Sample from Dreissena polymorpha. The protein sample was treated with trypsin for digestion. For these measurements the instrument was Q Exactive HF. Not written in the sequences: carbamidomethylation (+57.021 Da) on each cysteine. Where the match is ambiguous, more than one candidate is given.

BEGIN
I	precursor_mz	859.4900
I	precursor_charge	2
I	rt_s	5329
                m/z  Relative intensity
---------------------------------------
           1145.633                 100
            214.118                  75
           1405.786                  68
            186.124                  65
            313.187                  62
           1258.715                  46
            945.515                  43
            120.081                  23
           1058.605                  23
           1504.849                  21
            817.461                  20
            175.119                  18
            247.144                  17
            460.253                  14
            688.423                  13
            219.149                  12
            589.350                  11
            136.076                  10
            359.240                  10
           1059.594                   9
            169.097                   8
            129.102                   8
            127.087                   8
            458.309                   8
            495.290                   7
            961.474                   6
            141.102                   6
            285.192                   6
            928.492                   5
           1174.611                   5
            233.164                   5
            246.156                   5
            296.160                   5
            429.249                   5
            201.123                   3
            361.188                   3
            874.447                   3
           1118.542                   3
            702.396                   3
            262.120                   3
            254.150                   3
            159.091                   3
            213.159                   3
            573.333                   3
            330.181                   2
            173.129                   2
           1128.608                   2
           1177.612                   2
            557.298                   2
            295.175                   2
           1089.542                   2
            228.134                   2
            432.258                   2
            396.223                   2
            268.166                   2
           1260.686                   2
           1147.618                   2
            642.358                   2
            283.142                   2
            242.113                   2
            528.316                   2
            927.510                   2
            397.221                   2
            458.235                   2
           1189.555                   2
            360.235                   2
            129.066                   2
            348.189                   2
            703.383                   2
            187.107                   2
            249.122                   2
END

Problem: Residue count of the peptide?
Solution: Residues: 15.

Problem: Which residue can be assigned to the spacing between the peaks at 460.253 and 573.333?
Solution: Delta = 113.080; match: leucine or isoleucine (L/I) (residue mass 113.084).

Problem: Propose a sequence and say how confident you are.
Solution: NVVFISIQEVMVLAR - almost certain, 99%

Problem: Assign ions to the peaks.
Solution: 175.12 y1+, 246.16 y2+, 359.24 y3+, 458.31 y4+, 589.35 y5+, 688.42 y6+, 817.46 y7+, 945.52 y8+, 1058.61 y9+, 1145.63 y10+, 1258.72 y11+, 1405.79 y12+, 1504.85 y13+, 214.12 b2+, 313.19 b3+, 460.25 b4+, 573.33 b5+, 927.51 y8-H2O+, 928.49 y8-NH3+, 1128.61 y10-NH3+, 295.18 b3-H2O+, 296.16 b3-NH3+, 642.36 b6-H2O+, 186.12 a2+, 285.19 a3+, 432.26 a4+, 173.13 int(IS-CO), 201.12 int(IS), 213.16 int(VL), 219.15 int(VF-CO), 247.14 int(VF), 330.18 int(VMV), 348.19 int(FIS), 120.08 imm(F)

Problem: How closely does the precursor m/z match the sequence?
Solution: The mass error is +3.4 ppm, as the calculated m/z is 859.4871.

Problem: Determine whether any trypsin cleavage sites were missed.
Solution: No.